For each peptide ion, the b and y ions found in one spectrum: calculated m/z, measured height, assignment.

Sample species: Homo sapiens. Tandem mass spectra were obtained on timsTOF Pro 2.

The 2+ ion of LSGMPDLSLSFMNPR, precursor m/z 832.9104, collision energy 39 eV
<peaks>
m/z 272.172 ab 77 ion y2
m/z 386.215 ab 55 ion y3
m/z 389.185 ab 63 ion b4
m/z 517.255 ab 36 ion y4
m/z 601.265 ab 65 ion b6
m/z 664.324 ab 45 ion y5
m/z 751.356 ab 86 ion y6
m/z 801.381 ab 47 ion b8
m/z 864.440 ab 100 ion y7
m/z 951.472 ab 45 ion y8
m/z 1276.635 ab 81 ion y11
</peaks>

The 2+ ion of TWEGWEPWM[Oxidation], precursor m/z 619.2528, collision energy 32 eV
<peaks>
m/z 288.134 ab 70 ion b2
m/z 352.133 ab 100 ion y2
m/z 449.185 ab 88 ion y3
m/z 474.198 ab 44 ion b4
m/z 578.228 ab 56 ion y4
m/z 789.320 ab 34 ion b6
m/z 821.329 ab 66 ion y6
</peaks>

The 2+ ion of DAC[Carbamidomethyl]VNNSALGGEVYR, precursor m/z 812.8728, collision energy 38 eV
<peaks>
m/z 338.182 ab 26 ion y2
m/z 347.102 ab 56 ion b3
m/z 437.251 ab 34 ion y3
m/z 446.170 ab 20 ion b4
m/z 560.213 ab 25 ion b5
m/z 566.293 ab 32 ion y4
m/z 623.315 ab 39 ion y5
m/z 674.256 ab 47 ion b6
m/z 680.336 ab 100 ion y6
m/z 761.288 ab 29 ion b7
m/z 793.420 ab 40 ion y7
m/z 832.325 ab 22 ion b8
m/z 864.457 ab 35 ion y8
m/z 945.409 ab 37 ion b9
m/z 951.489 ab 39 ion y9
m/z 1002.431 ab 20 ion b10
m/z 1065.532 ab 22 ion y10
m/z 1179.575 ab 26 ion y11
m/z 1278.644 ab 19 ion y12
</peaks>

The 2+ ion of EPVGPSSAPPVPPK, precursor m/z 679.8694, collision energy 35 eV
<peaks>
m/z 227.103 ab 56 ion b2
m/z 326.171 ab 35 ion b3
m/z 341.218 ab 100 ion y3
m/z 383.193 ab 57 ion b4
m/z 440.287 ab 26 ion y4
m/z 480.245 ab 24 ion b5
m/z 537.340 ab 41 ion y5
m/z 567.277 ab 8 ion b6
m/z 634.392 ab 39 ion y6
m/z 705.429 ab 35 ion y7
m/z 725.346 ab 52 ion b8
m/z 792.461 ab 36 ion y8
m/z 879.493 ab 40 ion y9
m/z 919.452 ab 100 ion b10
m/z 976.546 ab 17 ion y10
m/z 1018.520 ab 25 ion b11
m/z 1033.568 ab 18 ion y11
m/z 1132.636 ab 22 ion y12
</peaks>

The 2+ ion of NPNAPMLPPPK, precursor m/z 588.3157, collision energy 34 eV
<peaks>
m/z 212.103 ab 31 ion b2
m/z 244.166 ab 16 ion y2
m/z 326.146 ab 44 ion b3
m/z 341.218 ab 46 ion y3
m/z 397.183 ab 30 ion b4
m/z 438.271 ab 100 ion y4
m/z 494.236 ab 19 ion b5
m/z 551.355 ab 17 ion y5
m/z 625.276 ab 24 ion b6
m/z 682.396 ab 24 ion y6
m/z 738.360 ab 20 ion b7
m/z 779.448 ab 67 ion y7
m/z 850.486 ab 42 ion y8
m/z 932.466 ab 14 ion b9
m/z 964.528 ab 14 ion y9
</peaks>

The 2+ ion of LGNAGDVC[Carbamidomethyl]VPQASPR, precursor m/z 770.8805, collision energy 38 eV
<peaks>
m/z 285.156 ab 44 ion b3
m/z 356.193 ab 38 ion b4
m/z 359.204 ab 52 ion y3
m/z 413.214 ab 41 ion b5
m/z 430.241 ab 68 ion y4
m/z 558.299 ab 42 ion y5
m/z 627.310 ab 43 ion b7
m/z 655.352 ab 100 ion y6
m/z 754.421 ab 40 ion y7
m/z 787.340 ab 17 ion b8
m/z 886.409 ab 40 ion b9
m/z 914.451 ab 35 ion y8
m/z 1013.520 ab 27 ion y9
m/z 1128.547 ab 31 ion y10
m/z 1185.568 ab 43 ion y11
</peaks>

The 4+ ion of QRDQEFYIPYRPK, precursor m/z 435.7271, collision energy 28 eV
<peaks>
m/z 400.194 ab 58 ion b3
m/z 528.253 ab 65 ion b4
m/z 563.330 ab 10 ion y4
m/z 657.295 ab 30 ion b5
m/z 660.383 ab 100 ion y5
m/z 936.530 ab 27 ion y7
</peaks>

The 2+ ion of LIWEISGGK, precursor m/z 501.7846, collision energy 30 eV
<peaks>
m/z 261.156 ab 23 ion y3
m/z 348.188 ab 55 ion y4
m/z 413.255 ab 13 ion b3
m/z 461.272 ab 42 ion y5
m/z 542.297 ab 14 ion b4
m/z 590.314 ab 27 ion y6
m/z 776.394 ab 100 ion y7
m/z 889.478 ab 23 ion y8
</peaks>

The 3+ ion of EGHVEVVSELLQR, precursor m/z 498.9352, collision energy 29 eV
<peaks>
m/z 416.262 ab 76 ion y3
m/z 423.199 ab 100 ion b4
m/z 529.346 ab 47 ion y4
m/z 552.241 ab 97 ion b5
m/z 651.310 ab 77 ion b6
m/z 658.388 ab 92 ion y5
m/z 660.843 ab 93 ion b12^2
m/z 683.378 ab 99 ion y12^2
m/z 745.420 ab 63 ion y6
m/z 750.378 ab 62 ion b7
</peaks>

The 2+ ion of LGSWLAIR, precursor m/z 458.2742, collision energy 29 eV
<peaks>
m/z 288.203 ab 32 ion y2
m/z 359.240 ab 58 ion y3
m/z 444.224 ab 36 ion b4
m/z 472.324 ab 100 ion y4
m/z 628.345 ab 31 ion b6
m/z 658.404 ab 46 ion y5
m/z 745.436 ab 65 ion y6
m/z 802.457 ab 71 ion y7
</peaks>

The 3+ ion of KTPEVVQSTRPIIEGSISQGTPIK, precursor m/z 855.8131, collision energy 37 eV
<peaks>
m/z 230.150 ab 100 ion b2
m/z 357.250 ab 57 ion y3
m/z 458.297 ab 75 ion y4
m/z 654.382 ab 57 ion b6
m/z 782.441 ab 69 ion b7
m/z 798.459 ab 38 ion y15^2
m/z 956.529 ab 81 ion y18^2
m/z 987.547 ab 27 ion y10
m/z 1168.645 ab 89 ion y22^2
</peaks>

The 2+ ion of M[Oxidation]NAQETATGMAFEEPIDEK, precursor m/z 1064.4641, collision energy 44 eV
<peaks>
m/z 262.086 ab 77 ion b2
m/z 333.123 ab 78 ion b3
m/z 391.182 ab 18 ion y3
m/z 461.181 ab 42 ion b4
m/z 590.224 ab 100 ion b5
m/z 601.319 ab 88 ion y5
m/z 691.272 ab 48 ion b6
m/z 730.362 ab 76 ion y6
m/z 762.309 ab 54 ion b7
m/z 859.404 ab 66 ion y7
m/z 863.356 ab 30 ion b8
m/z 920.378 ab 61 ion b9
m/z 1006.473 ab 57 ion y8
m/z 1051.418 ab 45 ion b10
m/z 1077.510 ab 43 ion y9
m/z 1122.455 ab 47 ion b11
m/z 1208.550 ab 43 ion y10
m/z 1265.572 ab 57 ion y11
m/z 1366.620 ab 48 ion y12
</peaks>